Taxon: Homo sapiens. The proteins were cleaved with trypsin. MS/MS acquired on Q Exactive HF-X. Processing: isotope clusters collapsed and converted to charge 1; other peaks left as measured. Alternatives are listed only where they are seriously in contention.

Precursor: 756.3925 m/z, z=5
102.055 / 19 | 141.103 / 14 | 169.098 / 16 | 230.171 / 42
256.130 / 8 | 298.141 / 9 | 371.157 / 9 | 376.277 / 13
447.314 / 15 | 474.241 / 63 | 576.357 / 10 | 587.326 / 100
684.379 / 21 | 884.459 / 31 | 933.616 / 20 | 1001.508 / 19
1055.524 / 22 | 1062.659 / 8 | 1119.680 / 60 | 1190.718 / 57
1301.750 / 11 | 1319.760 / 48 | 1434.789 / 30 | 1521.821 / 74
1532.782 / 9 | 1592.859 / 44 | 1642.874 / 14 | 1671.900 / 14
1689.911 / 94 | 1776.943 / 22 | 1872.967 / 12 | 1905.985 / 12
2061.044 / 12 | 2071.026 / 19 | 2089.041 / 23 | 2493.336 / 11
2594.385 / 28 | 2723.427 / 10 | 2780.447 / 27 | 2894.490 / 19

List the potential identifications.
(+229.16)-EDLPAENGETK(+229.16)TEESPASDEAGEK(+229.16)EAK(+229.16) - 99%

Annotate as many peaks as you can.
102.06 is imm. E | 141.10 is int. PA-28 | 169.10 is int. PA | 230.17 is intact tag | 256.13 is int. SPA | 298.14 is int. PAE | 371.16 is int. PASD | 376.28 is y1 | 447.31 is y2 | 474.24 is b2 | 576.36 is y3 | 587.33 is b3 | 684.38 is b4 | 884.46 is b6 | 933.62 is y4 | 1001.51 is b14^2 | 1055.52 is b8 | 1062.66 is y5 | 1119.68 is y6 | 1190.72 is y7 | 1301.75 is y8-18 | 1319.76 is y8 | 1434.79 is y9 | 1521.82 is y10 | 1592.86 is y11 | 1642.87 is b11 | 1671.90 is y12-18 | 1689.91 is y12 | 1776.94 is y13 | 1872.97 is b13 | 1905.99 is y14 | 2061.04 is a15 | 2071.03 is b15-18 | 2089.04 is b15 | 2493.34 is y17 | 2594.39 is y18 | 2723.43 is y19 | 2780.45 is y20 | 2894.49 is y21

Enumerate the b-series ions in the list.
b2, b3, b4, b6, b8, b11, b13, b14 and b15.